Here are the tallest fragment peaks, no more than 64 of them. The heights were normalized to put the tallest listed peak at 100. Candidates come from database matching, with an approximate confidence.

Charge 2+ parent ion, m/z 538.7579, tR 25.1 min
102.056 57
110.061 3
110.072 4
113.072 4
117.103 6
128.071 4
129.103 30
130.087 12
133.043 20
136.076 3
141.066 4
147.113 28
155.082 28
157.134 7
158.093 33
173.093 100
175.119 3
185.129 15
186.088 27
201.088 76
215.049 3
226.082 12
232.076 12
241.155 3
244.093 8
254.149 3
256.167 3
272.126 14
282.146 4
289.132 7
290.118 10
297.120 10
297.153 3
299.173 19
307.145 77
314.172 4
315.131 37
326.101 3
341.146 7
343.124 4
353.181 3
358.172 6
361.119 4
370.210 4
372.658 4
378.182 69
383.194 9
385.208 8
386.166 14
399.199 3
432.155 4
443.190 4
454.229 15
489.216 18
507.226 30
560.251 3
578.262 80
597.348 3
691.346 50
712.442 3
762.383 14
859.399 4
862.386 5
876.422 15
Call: AENALAEAC(cam)K (confident, 99%)
Mods: carbamidomethylation on C9
Chemical formula: C43H73N13O17S
Monoisotopic mass: 1075.4968 Da
Precursor error: +4.1 ppm
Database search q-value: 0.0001
Neutral mass: 1075.501 Da
Residues whose order the peaks leave open: A1-E2
Fragment matches: 102.06 (imm. E), 129.10 (y1-H2O+), 130.09 (y1-NH3+), 133.04 (imm. C(cam)), 147.11 (y1+), 157.13 (internal AL-CO), 158.09 (internal NA-CO), 173.09 (a2+), 185.13 (internal AL), 186.09 (internal NA), 201.09 (b2+), 226.08 (internal EN-H2O), 232.08 (internal AC(cam)), 244.09 (internal EN), 256.17 (internal ALA), 272.13 (internal AEA), 289.13 (y2-H2O+), 290.12 (y2-NH3+), 297.12 (b3-H2O+), 299.17 (internal NAL), 307.15 (y2+), 314.17 (internal LAE), 315.13 (b3+), 358.17 (a4+), 361.12 (internal EAC(cam)), 370.21 (internal NALA), 378.18 (y3+), 385.21 (internal ALAE), 386.17 (b4+), 432.16 (internal AEAC(cam)), 489.22 (y4-H2O+), 507.23 (y4+), 560.25 (y5-H2O+), 578.26 (y5+), 691.35 (y6+), 762.38 (y7+), 859.40 (y8-NH3+), 876.42 (y8+)

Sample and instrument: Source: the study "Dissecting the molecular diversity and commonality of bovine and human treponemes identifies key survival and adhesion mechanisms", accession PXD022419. Experimental condition: organism: Treponema sp. T19; material: cell pellet. The protein sample was treated with trypsin for digestion. The instrument was Q Exactive.